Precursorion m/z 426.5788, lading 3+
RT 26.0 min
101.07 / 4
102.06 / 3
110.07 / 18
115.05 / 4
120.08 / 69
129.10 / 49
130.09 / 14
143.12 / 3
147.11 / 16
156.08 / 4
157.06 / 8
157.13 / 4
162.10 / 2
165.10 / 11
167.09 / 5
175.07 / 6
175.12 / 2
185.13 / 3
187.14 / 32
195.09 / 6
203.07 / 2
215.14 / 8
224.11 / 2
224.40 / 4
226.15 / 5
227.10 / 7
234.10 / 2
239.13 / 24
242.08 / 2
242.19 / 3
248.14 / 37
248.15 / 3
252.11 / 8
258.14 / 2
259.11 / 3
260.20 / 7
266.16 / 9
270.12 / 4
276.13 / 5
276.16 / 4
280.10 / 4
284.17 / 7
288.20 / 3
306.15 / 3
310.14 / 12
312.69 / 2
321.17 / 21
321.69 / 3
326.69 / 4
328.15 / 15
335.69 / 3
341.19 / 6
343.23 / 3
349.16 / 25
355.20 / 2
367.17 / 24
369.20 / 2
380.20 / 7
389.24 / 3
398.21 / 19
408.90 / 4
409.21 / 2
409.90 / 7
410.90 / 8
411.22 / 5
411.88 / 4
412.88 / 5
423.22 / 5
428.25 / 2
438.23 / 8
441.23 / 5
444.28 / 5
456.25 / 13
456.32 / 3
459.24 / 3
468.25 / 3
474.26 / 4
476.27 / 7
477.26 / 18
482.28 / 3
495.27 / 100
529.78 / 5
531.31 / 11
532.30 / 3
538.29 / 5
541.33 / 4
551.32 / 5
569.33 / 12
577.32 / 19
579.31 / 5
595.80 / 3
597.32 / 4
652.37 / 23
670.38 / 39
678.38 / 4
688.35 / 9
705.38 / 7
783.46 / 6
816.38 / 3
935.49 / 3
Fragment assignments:
y1 147.11
y2 284.17
y3 341.19
y4 398.21
y5 495.27
y5++ 248.14
y9 935.49
y9++ 468.25
y10++ 532.30
y10+++ 355.20
b2 215.14
b3 343.23
b5 569.33
b6 670.38
b6++ 335.69
b7 783.46
y1-H2O 129.10
y1-NH3 130.09
y2-H2O 266.16
y4-H2O 380.20
y9-H2O++ 459.24
b5-H2O 551.32
b6-H2O 652.37
b6-H2O++ 326.69
a2 187.14
a5 541.33
internal GGH 252.11
internal PET-H2O 310.14
internal PET 328.15
internal PGGH 349.16
internal PETL 441.23
internal KPET 456.25
internal PETLP 538.29
immonium E 102.06
immonium H 110.07
Match: TLKPETLPGGHK
Estimated probability: 0.99
Modified residues: none
Monoisotopic mass: 1276.7139 Da
Cleavages seen: 9 of 11
Measured neutral mass: 1276.715 Da

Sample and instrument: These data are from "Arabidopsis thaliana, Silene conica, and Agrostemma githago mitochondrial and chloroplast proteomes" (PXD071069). Recorded for this sample: organism: Arabidopsis thaliana; strain: Col-0; material: purified chloroplasts from rosette leaves; time: about 9 weeks after sowing; medium: potting mix, short day (10 h light); extract: PreOmics iST lysis, S-trap tryptic digest. Proteins were proteolysed with trypsin. Setup: Q Exactive HF, HCD.